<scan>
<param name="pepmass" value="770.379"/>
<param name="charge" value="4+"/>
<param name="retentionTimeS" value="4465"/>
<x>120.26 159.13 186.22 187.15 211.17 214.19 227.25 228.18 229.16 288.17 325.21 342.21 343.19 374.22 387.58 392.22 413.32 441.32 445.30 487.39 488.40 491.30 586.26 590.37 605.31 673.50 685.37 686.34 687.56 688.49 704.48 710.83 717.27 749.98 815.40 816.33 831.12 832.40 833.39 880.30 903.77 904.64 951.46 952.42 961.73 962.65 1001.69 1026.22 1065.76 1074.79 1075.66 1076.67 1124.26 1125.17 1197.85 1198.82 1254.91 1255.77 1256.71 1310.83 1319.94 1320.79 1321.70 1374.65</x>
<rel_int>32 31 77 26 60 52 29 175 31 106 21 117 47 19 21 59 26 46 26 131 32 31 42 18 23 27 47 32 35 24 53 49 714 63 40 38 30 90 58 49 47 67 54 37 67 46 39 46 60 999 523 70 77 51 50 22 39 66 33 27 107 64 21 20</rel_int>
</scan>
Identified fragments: 120.26 -> immonium F; 211.17 -> b2-NH3; 228.18 -> b2; 325.21 -> b3-NH3; 342.21 -> b3; 441.32 -> b4; 445.30 -> y8 2+; 487.39 -> y4; 488.40 -> y4 isotope; 586.26 -> y5; 673.50 -> y6; 685.37 -> b6; 815.40 -> b7-NH3; 832.40 -> b7; 833.39 -> b7 isotope; 961.73 -> y17 2+; 1026.22 -> y18 2+; 1074.79 -> y19 2+; 1124.26 -> y20 2+; 1197.85 -> y21 2+; 1319.94 -> y23 2+
Interpretation: VQNVEDFVPEDGLDRSFLEDTSVPKDK - 0.99
Molecular formula: C134H208N34O49 | Share of listed intensity explained: 44% | Backbone bonds with an ion: 12 of 26 | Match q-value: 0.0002 | Species: Mus musculus | Observed mass: 3077.487 Da | Order not fixed by the main ion series: V1-Q2, E5-D6, D11-E19, D20-T21, P24-K27

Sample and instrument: Species: Mus musculus. Proteins were digested with trypsin. The instrument was Orbitrap Fusion, and the fragmentation method was HCD. Low-resolution MS/MS; allow 0.5 m/z on fragment masses.